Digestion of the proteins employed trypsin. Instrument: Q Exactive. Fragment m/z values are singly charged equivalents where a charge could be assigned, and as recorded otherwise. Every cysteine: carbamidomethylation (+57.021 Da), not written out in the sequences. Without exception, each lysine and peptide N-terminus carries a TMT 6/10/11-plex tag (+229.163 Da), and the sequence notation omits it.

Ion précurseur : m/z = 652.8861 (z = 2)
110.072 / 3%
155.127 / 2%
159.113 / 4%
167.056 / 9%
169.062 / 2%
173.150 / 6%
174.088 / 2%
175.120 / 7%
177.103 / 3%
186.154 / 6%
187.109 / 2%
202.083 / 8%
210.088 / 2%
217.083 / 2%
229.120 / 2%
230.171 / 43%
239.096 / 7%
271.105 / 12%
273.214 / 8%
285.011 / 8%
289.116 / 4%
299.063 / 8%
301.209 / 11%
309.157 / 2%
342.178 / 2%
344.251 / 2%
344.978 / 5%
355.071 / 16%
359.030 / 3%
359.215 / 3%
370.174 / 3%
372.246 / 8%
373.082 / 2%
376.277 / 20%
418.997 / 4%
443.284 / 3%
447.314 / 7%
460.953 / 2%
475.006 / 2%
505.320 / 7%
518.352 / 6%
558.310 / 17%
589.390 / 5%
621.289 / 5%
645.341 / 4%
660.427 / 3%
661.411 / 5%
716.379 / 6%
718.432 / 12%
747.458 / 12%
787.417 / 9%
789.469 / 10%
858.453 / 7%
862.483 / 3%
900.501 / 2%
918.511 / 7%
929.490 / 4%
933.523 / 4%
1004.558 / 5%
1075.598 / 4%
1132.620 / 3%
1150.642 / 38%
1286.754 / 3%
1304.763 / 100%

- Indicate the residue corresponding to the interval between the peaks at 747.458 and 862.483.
  The residue mass of aspartate (D) is 115.027, which matches the gap of 115.025.

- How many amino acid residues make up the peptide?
  10 amino acid residues.

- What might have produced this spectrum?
  AAADSAAAAK
Confidence: 0.90

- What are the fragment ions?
  m/z 1304.763: p
m/z 230.171: intact tag
m/z 376.277: y1
m/z 558.310: b4
m/z 747.458: y6
m/z 301.209: b1
m/z 787.417: b7
m/z 273.214: a1
m/z 372.246: b2
m/z 447.314: y2
m/z 858.453: b8
m/z 716.379: b6
m/z 518.352: y3
m/z 1004.558: y9
m/z 589.390: y4
m/z 929.490: b9
m/z 645.341: b5
m/z 933.523: y8
m/z 862.483: y7
m/z 443.284: b3
m/z 660.427: y5
m/z 344.251: a2

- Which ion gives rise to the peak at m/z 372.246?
  Peak at m/z 372.246, assigned b2: the first 2 residues (AA), charge 1+.